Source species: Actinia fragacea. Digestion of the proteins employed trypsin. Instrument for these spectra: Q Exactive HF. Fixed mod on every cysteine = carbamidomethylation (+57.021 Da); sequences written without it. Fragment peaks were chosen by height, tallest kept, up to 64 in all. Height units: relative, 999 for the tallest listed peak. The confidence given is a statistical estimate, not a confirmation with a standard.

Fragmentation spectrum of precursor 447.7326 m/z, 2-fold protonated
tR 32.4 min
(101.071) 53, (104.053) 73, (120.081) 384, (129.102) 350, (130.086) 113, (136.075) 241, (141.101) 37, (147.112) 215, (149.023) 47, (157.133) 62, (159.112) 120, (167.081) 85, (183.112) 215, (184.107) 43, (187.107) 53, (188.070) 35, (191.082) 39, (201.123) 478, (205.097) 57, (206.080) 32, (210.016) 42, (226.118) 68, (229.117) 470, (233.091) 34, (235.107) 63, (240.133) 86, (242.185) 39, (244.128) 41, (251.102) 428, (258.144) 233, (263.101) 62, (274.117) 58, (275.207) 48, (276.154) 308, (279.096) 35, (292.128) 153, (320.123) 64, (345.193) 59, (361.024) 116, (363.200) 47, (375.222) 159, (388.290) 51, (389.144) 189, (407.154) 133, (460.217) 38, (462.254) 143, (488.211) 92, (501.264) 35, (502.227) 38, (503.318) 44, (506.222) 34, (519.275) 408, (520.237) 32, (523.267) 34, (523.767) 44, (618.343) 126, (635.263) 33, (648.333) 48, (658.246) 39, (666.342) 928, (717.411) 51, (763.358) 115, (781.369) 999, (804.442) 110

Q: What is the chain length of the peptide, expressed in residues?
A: 8 residues long.

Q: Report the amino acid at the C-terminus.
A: That is lysine (K).

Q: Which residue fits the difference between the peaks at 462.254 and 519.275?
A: The residue mass of glycine (G) is 57.021, which matches the gap of 57.021.

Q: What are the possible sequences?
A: IDFGSVEK - 0.99

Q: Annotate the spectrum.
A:
* 120.081 = immonium F
* 129.102 = y1-H2O
* 130.086 = y1-NH3
* 147.112 = y1
* 159.112 = int SV-CO
* 187.107 = int SV
* 201.123 = a2
* 205.097 = int FG
* 226.118 = int GSV-H2O
* 229.117 = b2
* 235.107 = int DF-CO
* 244.128 = int GSV
* 258.144 = y2-H2O
* 263.101 = int DF
* 274.117 = int FGS-H2O
* 276.154 = y2
* 292.128 = int FGS
* 320.123 = int DFG
* 375.222 = y3
* 407.154 = int DFGS
* 462.254 = y4
* 501.264 = y5-H2O
* 502.227 = b5-H2O
* 519.275 = y5
* 520.237 = b5
* 648.333 = y6-H2O
* 666.342 = y6
* 763.358 = y7-H2O
* 781.369 = y7

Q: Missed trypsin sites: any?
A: Count: 0.

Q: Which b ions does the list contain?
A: b2 and b5.